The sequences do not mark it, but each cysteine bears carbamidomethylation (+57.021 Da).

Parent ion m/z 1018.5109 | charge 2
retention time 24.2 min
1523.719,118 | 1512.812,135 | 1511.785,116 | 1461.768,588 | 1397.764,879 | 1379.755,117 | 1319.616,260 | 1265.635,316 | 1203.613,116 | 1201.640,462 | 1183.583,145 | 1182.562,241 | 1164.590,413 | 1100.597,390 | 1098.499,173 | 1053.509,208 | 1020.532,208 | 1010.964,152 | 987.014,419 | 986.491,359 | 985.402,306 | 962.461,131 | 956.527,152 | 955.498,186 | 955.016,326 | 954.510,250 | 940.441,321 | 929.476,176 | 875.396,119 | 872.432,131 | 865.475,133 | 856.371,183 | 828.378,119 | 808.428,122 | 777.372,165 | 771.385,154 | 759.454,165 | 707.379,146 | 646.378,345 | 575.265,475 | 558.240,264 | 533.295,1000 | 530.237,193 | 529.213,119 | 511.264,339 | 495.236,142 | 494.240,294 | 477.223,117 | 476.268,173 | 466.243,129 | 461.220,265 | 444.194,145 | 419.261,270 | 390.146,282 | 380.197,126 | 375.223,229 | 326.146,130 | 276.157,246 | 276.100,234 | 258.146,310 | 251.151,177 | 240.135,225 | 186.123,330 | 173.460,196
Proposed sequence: GKM[Oxidation]QNPVTGSGGM[Oxidation]LIGTVEK
Estimated confidence: 0.99
Competing matches: none close
Mods: oxidation on M3 and oxidation on M13
Precursor mass error: -0.3 ppm
Bond coverage: 12 of 19
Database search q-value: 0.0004
Protein match: L-erythro-3,5-diaminohexanoate dehydrogenase (kdd, Q8RHX3)
Taxon: Fusobacterium nucleatum
Observed mass: 2035.007 Da
Matched peaks:
186.123 → b2
258.146 → y2-18
276.157 → y2
375.223 → y3
390.146 → internal M[Oxidation]QN
444.194 → b4-17
461.220 → b4
476.268 → y4
511.264 → b5-64
533.295 → y5
558.240 → b5-17
575.265 → b5
646.378 → y6
759.454 → y7
771.385 → b7
808.428 → b8-64
872.432 → b8
1020.532 → y10
1100.597 → y12-64
1164.590 → y12
1201.640 → y13-64
1265.635 → y13
1397.764 → y15-64
1461.768 → y15

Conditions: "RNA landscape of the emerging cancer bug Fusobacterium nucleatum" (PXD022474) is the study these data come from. Organism(s): Fusobacterium nucleatum subsp. nucleatum ATCC 23726. Recorded for this sample: strain: ATCC 23726. Digestion: trypsin. The spectra come from Orbitrap Fusion, and fragmentation was by HCD.